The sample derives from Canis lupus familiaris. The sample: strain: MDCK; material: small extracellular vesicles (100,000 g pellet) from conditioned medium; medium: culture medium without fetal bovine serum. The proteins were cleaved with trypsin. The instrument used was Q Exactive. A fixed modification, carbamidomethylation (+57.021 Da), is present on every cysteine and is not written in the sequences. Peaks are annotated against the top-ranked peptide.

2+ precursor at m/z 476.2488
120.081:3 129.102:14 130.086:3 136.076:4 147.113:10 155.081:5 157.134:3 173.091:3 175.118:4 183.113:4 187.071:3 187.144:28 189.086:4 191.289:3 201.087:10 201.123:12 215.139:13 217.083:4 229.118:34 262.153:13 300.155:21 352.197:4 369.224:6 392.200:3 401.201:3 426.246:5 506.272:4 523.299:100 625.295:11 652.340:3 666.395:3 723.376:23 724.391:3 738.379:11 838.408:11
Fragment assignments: 175.118 y1 +R; 369.224 y3 +PP; 426.246 y4 +G; 523.299 y5 +P; 262.153 y5 2+; 652.340 y6 +E; 723.376 y7 +A; 838.408 y8 +D; 229.118 b2 +LD; 300.155 b3 +A; 352.197 y3-NH3; 506.272 y5-NH3; 201.123 a2; 155.081 PG internal; 173.091 AE-CO internal; 187.071 DA internal; 201.087 AE internal
Best hit: LDAEPGPPR
Certainty: very strong, 99%
Not ruled out: none
Modifications: none
Theoretical neutral mass: 950.4821 Da
Precursor error: +0.9 ppm
Matched intensity: 67%
Cleavages seen: 7 of 8
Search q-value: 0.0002
From protein: Phenylalanine--tRNA ligase alpha subunit (FARSA, A0A8C0P139)
Species: Canis lupus
Measured neutral mass: 950.483 Da